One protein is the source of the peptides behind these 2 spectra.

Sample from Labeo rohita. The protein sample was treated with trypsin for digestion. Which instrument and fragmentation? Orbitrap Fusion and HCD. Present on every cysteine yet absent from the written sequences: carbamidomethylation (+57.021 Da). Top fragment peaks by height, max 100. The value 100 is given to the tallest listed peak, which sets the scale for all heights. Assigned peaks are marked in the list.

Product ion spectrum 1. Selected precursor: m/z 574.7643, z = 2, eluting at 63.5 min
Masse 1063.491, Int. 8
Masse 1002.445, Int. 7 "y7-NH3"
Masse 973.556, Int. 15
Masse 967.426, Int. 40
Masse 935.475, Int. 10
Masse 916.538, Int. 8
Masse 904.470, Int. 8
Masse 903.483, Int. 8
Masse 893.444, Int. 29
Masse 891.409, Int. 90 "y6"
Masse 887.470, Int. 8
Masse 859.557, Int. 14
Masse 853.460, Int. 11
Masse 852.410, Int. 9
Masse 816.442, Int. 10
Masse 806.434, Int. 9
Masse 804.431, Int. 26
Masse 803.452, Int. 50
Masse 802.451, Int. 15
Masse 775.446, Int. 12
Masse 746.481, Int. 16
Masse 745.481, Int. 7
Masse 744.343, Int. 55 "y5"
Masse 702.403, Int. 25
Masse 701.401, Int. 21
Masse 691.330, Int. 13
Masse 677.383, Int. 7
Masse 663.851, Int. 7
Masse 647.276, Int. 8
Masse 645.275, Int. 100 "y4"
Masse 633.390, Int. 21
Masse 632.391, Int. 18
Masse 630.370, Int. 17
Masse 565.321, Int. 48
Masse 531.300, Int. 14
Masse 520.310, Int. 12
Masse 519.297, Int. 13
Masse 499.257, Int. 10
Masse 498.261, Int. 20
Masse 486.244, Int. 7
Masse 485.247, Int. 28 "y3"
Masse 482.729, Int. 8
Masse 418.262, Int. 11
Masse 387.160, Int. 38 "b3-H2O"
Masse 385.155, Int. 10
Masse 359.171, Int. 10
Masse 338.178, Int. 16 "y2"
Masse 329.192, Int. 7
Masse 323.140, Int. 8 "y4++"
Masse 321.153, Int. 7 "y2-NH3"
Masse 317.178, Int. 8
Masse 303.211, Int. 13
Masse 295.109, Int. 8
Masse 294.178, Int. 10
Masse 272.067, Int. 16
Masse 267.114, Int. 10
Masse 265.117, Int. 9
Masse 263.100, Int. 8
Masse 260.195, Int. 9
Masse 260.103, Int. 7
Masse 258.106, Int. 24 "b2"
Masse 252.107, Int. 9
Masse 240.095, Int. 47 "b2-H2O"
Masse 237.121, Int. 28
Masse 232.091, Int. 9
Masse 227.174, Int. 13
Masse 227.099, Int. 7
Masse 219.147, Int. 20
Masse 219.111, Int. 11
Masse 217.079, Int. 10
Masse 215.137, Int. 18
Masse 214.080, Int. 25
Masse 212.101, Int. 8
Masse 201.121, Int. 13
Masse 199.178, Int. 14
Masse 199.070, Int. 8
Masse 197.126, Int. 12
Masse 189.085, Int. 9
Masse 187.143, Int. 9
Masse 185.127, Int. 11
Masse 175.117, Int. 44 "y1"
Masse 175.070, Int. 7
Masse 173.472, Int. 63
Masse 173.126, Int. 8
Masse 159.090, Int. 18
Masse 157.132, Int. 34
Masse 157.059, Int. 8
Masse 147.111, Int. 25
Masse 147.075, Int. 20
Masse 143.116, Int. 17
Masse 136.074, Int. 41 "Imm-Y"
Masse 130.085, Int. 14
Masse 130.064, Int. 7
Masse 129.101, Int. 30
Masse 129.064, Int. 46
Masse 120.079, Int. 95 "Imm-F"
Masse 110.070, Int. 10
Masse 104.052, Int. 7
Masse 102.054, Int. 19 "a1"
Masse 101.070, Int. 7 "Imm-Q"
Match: EQFVCFYR (0.99)
Probable second peptide in the scan: SSGLTAVWVAR, 2+, precursor 573.82. Ions: 175.070 is b2, 232.091 is b3, 531.300 is y4, 630.370 is y5, 701.401 is y6, 802.451 is y7

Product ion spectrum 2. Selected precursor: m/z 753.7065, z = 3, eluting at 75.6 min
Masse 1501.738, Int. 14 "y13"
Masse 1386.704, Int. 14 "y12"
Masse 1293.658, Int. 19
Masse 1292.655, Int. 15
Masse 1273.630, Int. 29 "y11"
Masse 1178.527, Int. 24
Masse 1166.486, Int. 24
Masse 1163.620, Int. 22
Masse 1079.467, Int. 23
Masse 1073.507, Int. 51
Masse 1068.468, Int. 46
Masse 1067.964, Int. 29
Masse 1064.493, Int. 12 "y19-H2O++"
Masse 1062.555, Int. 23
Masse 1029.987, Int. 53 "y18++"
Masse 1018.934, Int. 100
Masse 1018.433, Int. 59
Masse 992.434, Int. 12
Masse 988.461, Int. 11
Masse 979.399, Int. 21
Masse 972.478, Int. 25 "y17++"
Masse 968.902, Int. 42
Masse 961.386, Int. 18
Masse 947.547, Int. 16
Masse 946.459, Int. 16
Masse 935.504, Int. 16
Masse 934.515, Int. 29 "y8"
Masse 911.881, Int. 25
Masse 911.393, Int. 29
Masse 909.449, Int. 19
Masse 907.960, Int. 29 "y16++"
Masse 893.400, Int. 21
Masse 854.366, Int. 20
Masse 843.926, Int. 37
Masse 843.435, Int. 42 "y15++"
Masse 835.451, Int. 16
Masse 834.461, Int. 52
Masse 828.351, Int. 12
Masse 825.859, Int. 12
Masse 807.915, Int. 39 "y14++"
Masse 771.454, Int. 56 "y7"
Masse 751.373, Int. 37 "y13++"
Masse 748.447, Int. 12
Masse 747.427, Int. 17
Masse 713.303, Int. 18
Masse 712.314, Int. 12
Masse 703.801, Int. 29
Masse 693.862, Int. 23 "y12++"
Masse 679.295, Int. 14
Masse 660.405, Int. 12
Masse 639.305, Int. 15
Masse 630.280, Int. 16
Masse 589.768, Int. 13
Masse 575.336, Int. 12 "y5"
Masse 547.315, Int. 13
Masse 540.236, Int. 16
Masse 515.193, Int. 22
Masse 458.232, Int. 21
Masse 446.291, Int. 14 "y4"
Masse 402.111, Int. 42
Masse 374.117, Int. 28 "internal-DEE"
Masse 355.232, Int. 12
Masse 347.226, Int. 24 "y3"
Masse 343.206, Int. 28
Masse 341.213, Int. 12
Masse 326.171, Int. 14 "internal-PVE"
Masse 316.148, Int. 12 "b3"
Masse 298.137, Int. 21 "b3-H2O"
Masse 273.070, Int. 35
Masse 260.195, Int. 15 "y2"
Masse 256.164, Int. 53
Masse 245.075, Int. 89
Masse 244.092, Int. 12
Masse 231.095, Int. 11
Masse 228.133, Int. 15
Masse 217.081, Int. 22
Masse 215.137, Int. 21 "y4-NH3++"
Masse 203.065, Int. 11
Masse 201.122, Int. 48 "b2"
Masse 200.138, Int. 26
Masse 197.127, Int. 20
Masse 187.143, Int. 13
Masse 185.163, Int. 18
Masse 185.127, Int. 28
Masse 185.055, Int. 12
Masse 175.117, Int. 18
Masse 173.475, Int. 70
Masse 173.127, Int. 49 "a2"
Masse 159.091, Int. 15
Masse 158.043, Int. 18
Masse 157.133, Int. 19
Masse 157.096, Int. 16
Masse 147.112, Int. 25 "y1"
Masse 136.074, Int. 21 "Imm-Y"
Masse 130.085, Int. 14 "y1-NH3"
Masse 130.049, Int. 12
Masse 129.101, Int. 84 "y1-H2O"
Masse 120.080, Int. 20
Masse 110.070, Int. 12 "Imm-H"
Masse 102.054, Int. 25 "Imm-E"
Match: LSDEEALDISDHYPVEVSLK (0.99)

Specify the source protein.
Deoxyribonuclease (ROHU_015971, A0A498NLQ4).

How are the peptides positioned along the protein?
EQFVCFYR (85-92), LSDEEALDISDHYPVEVSLK (248-267).

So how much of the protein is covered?
A total of 28 of 287 residues (10%).